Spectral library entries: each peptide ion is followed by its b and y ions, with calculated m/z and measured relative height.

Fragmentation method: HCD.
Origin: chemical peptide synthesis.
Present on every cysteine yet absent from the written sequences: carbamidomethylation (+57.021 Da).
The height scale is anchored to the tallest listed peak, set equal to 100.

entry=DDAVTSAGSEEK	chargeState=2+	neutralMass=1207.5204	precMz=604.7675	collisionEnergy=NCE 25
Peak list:
147.1128  1.9 (y1);
231.0612  19.0 (b2);
276.1554  2.1 (y2);
302.0983  78.5 (b3);
401.1667  26.0 (b4);
404.6878  1.6 (y8 2+);
405.1980  1.4 (y3);
454.2220  2.1 (y9 2+);
489.7405  2.8 (y10 2+);
492.2300  2.6 (y4);
502.2144  8.0 (b5);
549.2515  14.1 (y5);
589.2464  1.4 (b6);
620.2886  11.5 (y6);
660.2835  1.3 (b7);
707.3206  26.9 (y7);
717.3050  0.8 (b8);
804.3370  0.7 (b9);
808.3683  100.0 (y8);
907.4367  18.0 (y9);
978.4738  7.2 (y10)

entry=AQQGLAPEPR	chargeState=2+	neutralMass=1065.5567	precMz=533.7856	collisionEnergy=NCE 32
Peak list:
175.1190  3.5 (y1);
200.1030  64.7 (b2);
272.1717  66.3 (y2);
285.1557  2.9 (y5 2+);
328.1616  11.6 (b3);
370.2085  6.1 (y7 2+);
385.1830  5.7 (b4);
401.2143  2.7 (y3);
434.2378  2.6 (y8 2+);
498.2671  96.1 (y4);
569.3042  70.4 (y5);
682.3882  22.0 (y6);
739.4097  100.0 (y7);
867.4683  100.0 (y8)

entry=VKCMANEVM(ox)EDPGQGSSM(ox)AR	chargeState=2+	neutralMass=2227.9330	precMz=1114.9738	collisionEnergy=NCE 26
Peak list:
175.1190  2.2 (y1);
388.2013  1.4 (b3);
480.2235  1.9 (y4);
590.2789  4.3 (b5);
624.2770  7.3 (y6);
704.3218  2.3 (b6);
833.3644  7.6 (b7);
906.4098  100.0 (y9);
932.4329  9.9 (b8);
1001.3921  9.9 (y18 2+);
1021.4367  8.6 (y10);
1079.4683  2.5 (b9);
1150.4794  5.4 (y11);
1208.5109  6.7 (b10);
1297.5148  10.3 (y12);
1323.5377  63.5 (b11);
1396.5831  4.7 (y13);
1639.6687  1.9 (y15)

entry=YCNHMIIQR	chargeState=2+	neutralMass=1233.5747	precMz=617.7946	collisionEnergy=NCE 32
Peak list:
175.1190  41.6 (y1);
303.1775  19.3 (y2);
324.1013  28.9 (b2);
399.2262  26.4 (y6 2+);
416.2616  38.7 (y3);
438.1442  7.7 (b3);
456.2476  19.5 (y7 2+);
529.3456  41.7 (y4);
536.2629  64.5 (y8 2+);
575.2031  12.3 (b4);
660.3862  100.0 (y5);
706.2436  18.2 (b5);
797.4451  48.1 (y6);
819.3276  16.4 (b6);
911.4880  76.2 (y7);
932.4117  8.1 (b7);
1060.4703  7.0 (b8);
1071.5187  10.3 (y8)

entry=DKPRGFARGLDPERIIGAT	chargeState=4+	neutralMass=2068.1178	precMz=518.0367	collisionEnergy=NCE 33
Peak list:
120.0655  66.8 (y1);
191.1026  6.6 (y2);
244.1292  3.1 (b2);
249.1452  0.3 (b4 2+);
361.2082  4.4 (y4);
366.8771  4.4 (b10 3+);
405.2194  37.4 (b11 3+);
428.7480  1.2 (y8 2+);
464.7592  2.8 (b8 2+);
480.5845  0.6 (b13 3+);
486.2614  32.4 (y9 2+);
493.2700  1.2 (b9 2+);
497.2831  0.7 (b4);
532.6182  13.5 (b14 3+);
549.8120  19.5 (b10 2+);
570.3129  10.9 (b15 3+);
576.9883  1.2 (y16 3+);
607.3254  81.4 (b11 2+);
608.0076  16.1 (b16 3+);
609.3392  100.0 (y17 3+);
627.0148  88.1 (b17 3+);
630.3933  2.5 (y6);
649.3647  0.8 (y12 2+);
650.6938  96.9 (b18 3+);
652.0375  3.0 (y18 3+);
655.8518  0.7 (b12 2+);
720.3731  1.0 (b13 2+);
759.4359  0.7 (y7);
786.9283  1.3 (y15 2+);
856.4887  31.2 (y8);
940.0185  0.8 (b17 2+)

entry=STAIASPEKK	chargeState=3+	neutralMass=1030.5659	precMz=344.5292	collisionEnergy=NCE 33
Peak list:
147.1128  100.0 (y1);
189.0870  20.4 (b2);
251.1552  15.6 (y4 2+);
260.1241  5.1 (b3);
275.2078  56.3 (y2);
294.6712  7.6 (y5 2+);
373.2082  12.6 (b4);
386.7318  5.1 (y7 2+);
404.2504  12.6 (y3);
501.3031  77.0 (y4);
588.3351  43.0 (y5);
659.3723  69.4 (y6);
772.4564  6.9 (y7)

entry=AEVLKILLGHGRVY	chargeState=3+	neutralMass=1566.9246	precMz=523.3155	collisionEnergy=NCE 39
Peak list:
182.0812  7.3 (y1);
201.0870  100.0 (b2);
281.1496  3.1 (y2);
300.1554  28.1 (b3);
316.1692  36.3 (y5 2+);
344.6799  20.8 (y6 2+);
401.2219  14.5 (y7 2+);
413.2395  8.6 (b4);
437.2507  3.2 (y3);
457.7640  15.9 (y8 2+);
494.2722  47.4 (y4);
514.3060  13.3 (y9 2+);
541.3344  2.9 (b5);
578.3535  26.9 (y10 2+);
631.3311  24.8 (y5);
634.8955  12.3 (y11 2+);
654.4185  12.1 (b6);
684.4297  4.5 (y12 2+);
688.3525  80.5 (y6);
748.9510  1.3 (y13 2+);
767.5026  4.0 (b7);
801.4366  44.8 (y7);
914.5207  45.1 (y8);
937.6081  0.7 (b9);
1027.6047  24.7 (y9);
1155.6997  4.9 (y10);
1268.7838  0.7 (y11)

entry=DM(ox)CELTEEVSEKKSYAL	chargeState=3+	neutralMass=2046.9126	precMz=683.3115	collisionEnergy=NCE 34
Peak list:
132.1019  62.0 (y1);
203.1390  47.5 (y2);
263.0696  100.0 (b2);
423.1003  16.6 (b3);
453.2344  7.4 (y4);
463.2531  24.0 (y8 2+);
512.7873  11.5 (y9 2+);
552.1429  17.9 (b4);
577.3086  12.9 (y10 2+);
581.3293  41.4 (y5);
641.8299  12.9 (y11 2+);
692.3538  52.0 (y12 2+);
709.4243  38.2 (y6);
748.8958  31.9 (y13 2+);
813.4171  21.5 (y14 2+);
893.4324  37.5 (y15 2+);
925.4989  68.3 (y8);
1024.5674  25.5 (y9);
1153.6100  11.4 (y10);
1282.6525  10.0 (y11)

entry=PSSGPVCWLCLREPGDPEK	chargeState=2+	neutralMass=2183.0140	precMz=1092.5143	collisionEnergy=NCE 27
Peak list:
147.1128  11.1 (y1);
373.2082  100.0 (y3);
642.3093  25.8 (y6);
906.4138  55.7 (b16 2+);
928.4451  20.1 (y15 2+);
956.9559  18.3 (y16 2+);
1000.4719  27.6 (y17 2+);
1019.4615  13.4 (b18 2+);
1043.9879  19.8 (y18 2+);
1200.5677  16.4 (y10);
1499.7311  17.1 (y12);
1542.7192  25.7 (b13);
1659.7617  11.2 (y13);
1811.8203  87.5 (b16)

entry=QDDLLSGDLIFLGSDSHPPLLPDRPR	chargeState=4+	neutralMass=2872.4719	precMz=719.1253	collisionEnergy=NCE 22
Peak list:
175.1190  0.5 (y1);
214.6400  6.6 (y3 2+);
244.0928  18.8 (b2);
272.1717  0.6 (y2);
320.6799  4.0 (y5 2+);
359.1198  16.5 (b3);
377.2219  1.0 (y6 2+);
399.8999  0.6 (y10 3+);
428.2728  0.9 (y3);
428.9106  2.4 (y11 3+);
467.2529  0.6 (y12 3+);
472.2038  23.8 (b4);
482.2903  0.9 (y8 2+);
496.2635  2.1 (y13 3+);
515.2707  6.4 (y14 3+);
530.8167  13.1 (y9 2+);
552.9654  6.9 (y15 3+);
585.2878  17.1 (b5);
599.3462  4.7 (y10 2+);
601.9882  24.6 (y16 3+);
639.6829  10.5 (y17 3+);
640.3525  7.7 (y5);
642.8622  6.2 (y11 2+);
672.3199  4.4 (b6);
677.3776  6.9 (y18 3+);
700.3757  6.6 (y12 2+);
734.7271  38.3 (y20 3+);
743.8917  7.8 (y13 2+);
763.7377  100.0 (y21 3+);
772.4024  41.2 (y14 2+);
801.4324  36.9 (y22 3+);
828.9445  13.2 (y15 2+);
839.1271  4.0 (y23 3+);
844.3683  2.7 (b8);
877.4694  7.3 (y24 3+);
902.4786  22.6 (y16 2+);
915.8117  2.4 (y25 3+);
957.4524  4.5 (b9);
959.0207  5.5 (y17 2+);
1015.5627  0.9 (y18 2+);
1070.5364  4.0 (b10);
1145.1029  3.6 (y21 2+);
1201.6450  0.7 (y22 2+);
1217.6049  1.6 (b11)

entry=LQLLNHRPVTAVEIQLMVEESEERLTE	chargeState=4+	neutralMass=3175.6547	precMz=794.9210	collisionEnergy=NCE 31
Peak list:
148.0604  12.9 (y1);
242.1499  11.4 (b2);
249.1081  15.9 (y2);
355.2340  4.2 (b3);
362.1922  1.1 (y3);
468.3181  0.6 (b4);
491.2842  2.7 (b13 3+);
518.2933  8.5 (y4);
528.9789  3.0 (b14 3+);
536.3247  1.0 (b9 2+);
571.6650  3.8 (b15 3+);
586.8486  2.0 (b10 2+);
609.3597  3.7 (b16 3+);
610.7857  0.9 (y10 2+);
622.3671  8.0 (b11 2+);
647.3359  12.7 (y5);
671.9013  15.0 (b12 2+);
719.4199  2.4 (b6);
736.4226  85.9 (b13 2+);
776.3785  9.4 (y6);
792.9647  38.6 (b14 2+);
856.9940  100.0 (b15 2+);
863.4105  23.4 (y7);
875.5210  3.3 (b7);
913.5359  45.1 (b16 2+);
939.1639  3.8 (b24 3+);
979.0562  13.6 (b17 2+);
992.4531  18.4 (y8);
1028.5905  2.6 (b18 2+);
1071.6422  0.9 (b9);
1093.1117  1.7 (b19 2+);
1121.4957  24.6 (y9);
1220.5641  13.4 (y10);
1243.7269  0.9 (b11);
1342.7954  1.7 (b12);
1351.6046  3.8 (y11);
1464.6886  2.0 (y12);
1471.8380  2.4 (b13);
1584.9220  1.1 (b14)